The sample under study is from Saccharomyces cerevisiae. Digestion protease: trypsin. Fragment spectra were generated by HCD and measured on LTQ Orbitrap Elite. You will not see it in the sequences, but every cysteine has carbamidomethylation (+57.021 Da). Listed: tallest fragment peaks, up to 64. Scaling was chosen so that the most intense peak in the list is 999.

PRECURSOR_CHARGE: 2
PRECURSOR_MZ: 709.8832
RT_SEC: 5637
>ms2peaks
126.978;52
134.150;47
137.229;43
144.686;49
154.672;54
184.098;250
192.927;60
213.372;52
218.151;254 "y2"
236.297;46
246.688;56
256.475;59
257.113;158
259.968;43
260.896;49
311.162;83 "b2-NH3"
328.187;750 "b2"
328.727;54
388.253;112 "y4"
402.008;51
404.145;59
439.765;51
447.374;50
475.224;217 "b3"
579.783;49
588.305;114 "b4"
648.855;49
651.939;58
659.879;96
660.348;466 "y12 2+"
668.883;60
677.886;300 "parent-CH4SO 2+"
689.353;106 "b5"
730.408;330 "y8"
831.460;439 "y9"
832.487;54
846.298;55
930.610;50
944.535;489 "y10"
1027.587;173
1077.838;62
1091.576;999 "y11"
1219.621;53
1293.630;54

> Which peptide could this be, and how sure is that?
VK[Succinyl]M[Oxidation]LTGDAVGIAK, 99%

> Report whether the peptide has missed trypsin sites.
None were missed.

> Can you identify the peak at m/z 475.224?
m/z 475.224 = b3; the first 3 residues (VKM), charge 1+.